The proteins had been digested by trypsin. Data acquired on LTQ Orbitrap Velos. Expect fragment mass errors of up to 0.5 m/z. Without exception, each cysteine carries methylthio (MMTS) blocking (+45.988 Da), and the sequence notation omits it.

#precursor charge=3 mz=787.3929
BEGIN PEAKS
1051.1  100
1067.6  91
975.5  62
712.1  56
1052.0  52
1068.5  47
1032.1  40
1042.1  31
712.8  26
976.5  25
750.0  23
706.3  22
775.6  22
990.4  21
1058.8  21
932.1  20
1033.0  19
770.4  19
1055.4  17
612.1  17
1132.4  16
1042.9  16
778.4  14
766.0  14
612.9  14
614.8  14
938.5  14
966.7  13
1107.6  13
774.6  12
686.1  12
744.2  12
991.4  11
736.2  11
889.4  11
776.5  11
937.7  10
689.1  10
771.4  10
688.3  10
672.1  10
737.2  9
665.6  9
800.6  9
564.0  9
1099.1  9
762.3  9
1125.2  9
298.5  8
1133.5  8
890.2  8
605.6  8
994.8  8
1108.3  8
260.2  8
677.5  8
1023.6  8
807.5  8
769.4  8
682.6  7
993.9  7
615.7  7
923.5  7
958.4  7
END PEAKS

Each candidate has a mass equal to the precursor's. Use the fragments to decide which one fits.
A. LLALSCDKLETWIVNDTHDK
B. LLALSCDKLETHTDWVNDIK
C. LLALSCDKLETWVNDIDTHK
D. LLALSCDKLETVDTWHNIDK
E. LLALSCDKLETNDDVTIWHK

LLALSCDKLETHTDWVNDIK, option B.

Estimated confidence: 99%
Assigned peaks:
m/z 260.2: y2
m/z 614.8: y10++
m/z 686.1: b12++
m/z 712.1: y18+++
m/z 736.2: y12++ or b13++
m/z 750.0: y19+++
m/z 762.3: b7
m/z 774.6: y6
m/z 889.4: y7
m/z 890.2: y7 isotope
m/z 932.1: y15++
m/z 975.5: y16++
m/z 990.4: y8
m/z 991.4: y8 isotope
m/z 993.9: b17++
m/z 1032.1: y17++
m/z 1042.1: b18-H2O++
m/z 1051.1: b18++
m/z 1067.6: y18++
m/z 1107.6: b19++
m/z 1132.4: b10
m/z 1133.5: b10 isotope